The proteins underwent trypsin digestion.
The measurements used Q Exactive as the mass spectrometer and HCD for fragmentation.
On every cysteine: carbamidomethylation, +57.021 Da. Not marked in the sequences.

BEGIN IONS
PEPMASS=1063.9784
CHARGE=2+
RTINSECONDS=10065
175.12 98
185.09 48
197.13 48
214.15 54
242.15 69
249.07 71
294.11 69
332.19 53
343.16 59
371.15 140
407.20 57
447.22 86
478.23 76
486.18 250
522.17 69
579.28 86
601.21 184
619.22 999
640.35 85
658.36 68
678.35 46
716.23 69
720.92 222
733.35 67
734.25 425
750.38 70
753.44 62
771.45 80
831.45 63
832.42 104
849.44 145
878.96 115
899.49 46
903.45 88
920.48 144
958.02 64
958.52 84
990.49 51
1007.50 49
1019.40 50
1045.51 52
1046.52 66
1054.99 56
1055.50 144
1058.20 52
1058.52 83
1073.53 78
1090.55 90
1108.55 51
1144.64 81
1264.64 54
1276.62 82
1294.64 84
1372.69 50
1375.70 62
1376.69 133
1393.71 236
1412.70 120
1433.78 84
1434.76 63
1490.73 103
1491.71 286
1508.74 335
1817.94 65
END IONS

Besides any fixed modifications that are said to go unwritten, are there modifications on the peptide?
No, nothing to report.

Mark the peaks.
619.22 y_6
734.25 y_7
1508.74 b_13
1491.71 b_13-NH3
486.18 PSGED internal
1393.71 b_12
601.21 y_6-H2O
849.44 b_7
920.48 b_8
371.15 PSGE internal
1376.69 b_12-NH3
832.42 b_7-NH3
1490.73 b_13-H2O
1090.55 b_10-H2O
903.45 b_8-NH3
1294.64 b_11
1276.62 b_11-H2O
249.07 y_2
750.38 b_6
716.23 y_7-H2O
522.17 y_5
242.15 b_2
733.35 b_6-NH3
1375.70 b_12-H2O
214.15 a_2
990.49 b_9-NH3
1108.55 b_10
1019.40 y_9
185.09 PS internal

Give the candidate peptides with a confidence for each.
QLEELHVASTWVDPSGEDD
Probability correct: 99%

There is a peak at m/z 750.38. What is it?
Ion: b_6. m/z: 750.38. Corresponds to the first 6 residues (QLEELH), charge 1+.

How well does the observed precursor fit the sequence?
The expected m/z is 1063.9793, making the error -0.8 ppm.

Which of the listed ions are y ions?
y2, y5, y6, y7 and y9.